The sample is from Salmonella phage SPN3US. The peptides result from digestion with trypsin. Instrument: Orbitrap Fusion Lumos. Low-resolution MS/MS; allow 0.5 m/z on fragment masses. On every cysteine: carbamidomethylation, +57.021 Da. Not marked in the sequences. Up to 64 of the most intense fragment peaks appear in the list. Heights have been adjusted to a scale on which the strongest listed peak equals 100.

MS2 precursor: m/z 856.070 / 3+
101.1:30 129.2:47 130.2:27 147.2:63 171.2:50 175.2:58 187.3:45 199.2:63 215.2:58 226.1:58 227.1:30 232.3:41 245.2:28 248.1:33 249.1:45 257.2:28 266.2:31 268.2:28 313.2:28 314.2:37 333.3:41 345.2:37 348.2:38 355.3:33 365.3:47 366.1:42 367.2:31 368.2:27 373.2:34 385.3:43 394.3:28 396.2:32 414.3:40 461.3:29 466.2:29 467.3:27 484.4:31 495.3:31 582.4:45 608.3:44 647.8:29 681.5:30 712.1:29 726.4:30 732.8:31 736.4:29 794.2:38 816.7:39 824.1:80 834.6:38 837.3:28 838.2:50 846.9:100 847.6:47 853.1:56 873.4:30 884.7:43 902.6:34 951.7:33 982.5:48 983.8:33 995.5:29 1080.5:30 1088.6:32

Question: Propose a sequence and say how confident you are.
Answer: TPQSVSVVTNEEM[Oxidation]QM[Oxidation]HQFQSVK (99%)

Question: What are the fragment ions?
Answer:
y1: 147.2
y3: 333.3
y4: 461.3
y5: 608.3
y6: 736.4
y13^2+: 834.6
b2: 199.2
b4: 414.3
b5^2+: 257.2
b15^2+: 847.6
y1-H2O: 129.2
b4-H2O: 396.2
b5-H2O: 495.3
b6-H2O: 582.4
b10-H2O: 995.5
a2: 171.2

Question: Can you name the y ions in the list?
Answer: y1, y3, y4, y5, y6 and y13.

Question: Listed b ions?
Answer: b2, b4, b5 and b15.